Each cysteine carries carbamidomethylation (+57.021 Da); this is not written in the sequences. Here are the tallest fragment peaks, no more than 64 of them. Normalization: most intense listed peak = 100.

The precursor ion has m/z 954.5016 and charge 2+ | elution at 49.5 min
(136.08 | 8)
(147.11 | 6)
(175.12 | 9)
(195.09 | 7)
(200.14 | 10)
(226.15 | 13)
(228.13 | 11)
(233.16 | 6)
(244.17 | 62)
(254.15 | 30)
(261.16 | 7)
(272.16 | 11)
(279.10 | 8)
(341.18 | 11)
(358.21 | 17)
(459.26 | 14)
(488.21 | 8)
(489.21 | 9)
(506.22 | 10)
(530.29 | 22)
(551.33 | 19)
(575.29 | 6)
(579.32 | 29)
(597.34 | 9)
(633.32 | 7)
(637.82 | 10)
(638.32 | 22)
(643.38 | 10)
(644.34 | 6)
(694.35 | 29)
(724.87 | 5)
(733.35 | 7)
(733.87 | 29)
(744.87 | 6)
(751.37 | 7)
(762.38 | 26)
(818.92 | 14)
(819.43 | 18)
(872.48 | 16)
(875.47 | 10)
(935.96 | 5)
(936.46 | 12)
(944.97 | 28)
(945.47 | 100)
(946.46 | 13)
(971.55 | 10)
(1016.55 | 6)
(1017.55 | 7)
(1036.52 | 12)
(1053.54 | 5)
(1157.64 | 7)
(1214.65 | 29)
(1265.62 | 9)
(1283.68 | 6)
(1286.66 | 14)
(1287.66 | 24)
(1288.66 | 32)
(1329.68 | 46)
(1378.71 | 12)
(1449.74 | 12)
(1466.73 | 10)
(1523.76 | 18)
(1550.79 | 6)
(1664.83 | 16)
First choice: GTLLGHN(deam)GWVTQIATNPK (0.99)
Modified residues: deamidation on N7
Chemical formula: C85H134N24O26
Calculated mass: 1906.9901 Da
Mass error: -0.8 ppm
Bond coverage: 15 of 17
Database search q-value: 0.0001
From protein: Small ribosomal subunit protein RACK1 (PSYICH_LOCUS9786, A0A9P0D1D7)
Location: 9-26
Species: Psylliodes chrysocephalus
Measured neutral mass: 1906.989 Da
Order not fixed by the main ion series: G1-T2, T11-Q12
What each peak is: 147.11 (y1), 244.17 (y2), 358.21 (y3), 459.26 (y4), 530.29 (y5), 643.38 (y6), 872.48 (y8), 971.55 (y9), 1157.64 (y10), 1214.65 (y11), 1329.68 (y12), 1466.73 (y13), 733.87 (y13^2), 1523.76 (y14), 762.38 (y14^2), 818.92 (y15^2), 875.47 (y16^2), 272.16 (b3), 579.32 (b6), 694.35 (b7), 751.37 (b8), 1036.52 (b10), 1265.62 (b12), 633.32 (b12^2), 1378.71 (b13), 1449.74 (b14), 1550.79 (b15), 1664.83 (b16), 226.15 (y2-H2O), 341.18 (y3-NH3), 724.87 (y13-H2O^2), 254.15 (b3-H2O), 551.33 (a6), 195.09 (GH internal), 819.43 (y15^2 M+1)

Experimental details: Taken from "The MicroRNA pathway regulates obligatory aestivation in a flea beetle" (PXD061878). The sample comes from Psylliodes chrysocephalus. Sample details: material: whole body, adult females (pool of 4). Digestion of the proteins employed trypsin. The mass spectrometer used was Q Exactive, with HCD as the fragmentation method.